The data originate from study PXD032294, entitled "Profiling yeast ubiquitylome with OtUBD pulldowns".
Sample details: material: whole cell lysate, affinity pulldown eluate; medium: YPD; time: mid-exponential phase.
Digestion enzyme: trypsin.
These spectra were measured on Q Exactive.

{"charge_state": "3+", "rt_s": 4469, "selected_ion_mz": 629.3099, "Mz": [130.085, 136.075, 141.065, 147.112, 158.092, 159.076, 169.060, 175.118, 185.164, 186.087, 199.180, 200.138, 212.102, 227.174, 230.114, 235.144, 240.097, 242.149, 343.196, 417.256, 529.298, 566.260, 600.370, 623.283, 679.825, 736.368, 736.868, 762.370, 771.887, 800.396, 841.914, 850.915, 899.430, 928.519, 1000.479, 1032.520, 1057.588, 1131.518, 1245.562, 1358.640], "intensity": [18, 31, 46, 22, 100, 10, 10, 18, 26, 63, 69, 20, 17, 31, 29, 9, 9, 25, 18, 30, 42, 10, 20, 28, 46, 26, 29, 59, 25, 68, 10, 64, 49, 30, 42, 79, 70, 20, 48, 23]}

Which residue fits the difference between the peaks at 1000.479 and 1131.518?
The gap equals 131.039 and corresponds to methionine (M), which has a residue mass of 131.040.

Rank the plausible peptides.
NATGALLNMTHSEENRK
Match confidence: almost certain, 99%

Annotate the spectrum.
- y1-NH3, 130.085
- int TG-H2O, 141.065
- y1, 147.112
- a2, 158.092
- int TG, 159.076
- b2-NH3, 169.060
- b2, 186.087
- int LL-CO, 199.180
- int ATG-H2O, 212.102
- int LL, 227.174
- int ATG, 230.114
- int GAL, 242.149
- int TGAL, 343.196
- y3, 417.256
- y9(2+), 566.260
- y10(2+), 623.283
- y11(2+), 679.825
- y12(2+), 736.368
- y12(2+) isotope, 736.868
- y6, 762.370
- y13(2+), 771.887
- y14(2+), 800.396
- y15-H2O(2+), 841.914
- y15(2+), 850.915
- y7, 899.430
- y8, 1000.479
- y9, 1131.518
- y10, 1245.562
- y11, 1358.640

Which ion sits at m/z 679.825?
m/z 679.825 is assigned as y11(2+), that is, the last 11 residues (LNMTHSEENRK), charge 2+.